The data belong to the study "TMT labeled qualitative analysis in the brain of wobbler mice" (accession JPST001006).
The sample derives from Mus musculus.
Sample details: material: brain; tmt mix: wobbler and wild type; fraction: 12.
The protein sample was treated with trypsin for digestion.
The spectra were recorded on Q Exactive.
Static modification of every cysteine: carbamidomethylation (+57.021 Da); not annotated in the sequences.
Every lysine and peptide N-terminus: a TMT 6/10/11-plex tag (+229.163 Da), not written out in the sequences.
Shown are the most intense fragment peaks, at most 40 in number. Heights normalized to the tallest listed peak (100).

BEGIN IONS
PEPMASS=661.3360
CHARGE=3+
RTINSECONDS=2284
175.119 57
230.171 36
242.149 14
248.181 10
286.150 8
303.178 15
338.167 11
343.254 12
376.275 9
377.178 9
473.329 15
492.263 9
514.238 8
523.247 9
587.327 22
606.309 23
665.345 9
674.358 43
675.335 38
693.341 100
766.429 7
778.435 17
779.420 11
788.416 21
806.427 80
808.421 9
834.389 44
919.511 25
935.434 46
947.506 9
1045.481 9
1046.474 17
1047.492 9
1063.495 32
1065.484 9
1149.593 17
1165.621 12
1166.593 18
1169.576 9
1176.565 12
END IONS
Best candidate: DFNSIIQTCSGNIQR, 99%
Elemental formula: C80[13C]4H137N24[15N]O28S
Precursor mass error: -1.4 ppm
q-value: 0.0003
Assignments:
y1+	175.12
intact tag	230.17
int(IQ)	242.15
y2-NH3+	286.15
y2+	303.18
b2+	492.26
y9-H2O++	523.25
y5+	587.33
b3+	606.31
a4+	665.35
y6+	674.36
b4-H2O+	675.34
b4+	693.34
a5+	778.44
b5-H2O+	788.42
b5+	806.43
y7+	834.39
b6+	919.51
y8+	935.43
y9-H2O+	1045.48
y9-NH3+	1046.47
y9+	1063.50